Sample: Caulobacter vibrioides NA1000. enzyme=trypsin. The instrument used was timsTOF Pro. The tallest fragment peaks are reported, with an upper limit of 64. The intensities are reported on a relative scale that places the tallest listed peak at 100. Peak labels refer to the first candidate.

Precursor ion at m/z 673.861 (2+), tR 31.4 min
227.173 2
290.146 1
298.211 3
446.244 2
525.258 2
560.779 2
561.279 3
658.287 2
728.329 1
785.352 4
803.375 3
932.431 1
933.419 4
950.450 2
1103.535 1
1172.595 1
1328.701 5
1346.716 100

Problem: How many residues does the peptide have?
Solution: A total of 13 residues.

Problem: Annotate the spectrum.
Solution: 290.146: y2 +DR, 446.244: y3 +R, 561.279: y4 +D, 803.375: y8, 950.450: y9 +F, 525.258: y10++ +V, 560.779: y11++ +A, 227.173: b2 +LI, 298.211: b3 +A, 1172.595: b12, 658.287: y6-NH3, 728.329: y7-H2O, 785.352: y8-H2O, 932.431: y9-H2O, 933.419: y9-NH3, 1103.535: y11-NH3, 1346.716: precursor

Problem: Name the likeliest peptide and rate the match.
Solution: LIAVFGAGGDRDR, firm, 99%

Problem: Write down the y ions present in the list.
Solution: y2, y3, y4, y8, y9, y10 and y11.

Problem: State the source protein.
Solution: UDP-N-acetylmuramoyl-L-alanyl-D-glutamate--2,6-diaminopimelate ligase (murE, Q9A595), residues 373 to 385.

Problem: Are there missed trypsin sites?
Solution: It contains 1, located after R11.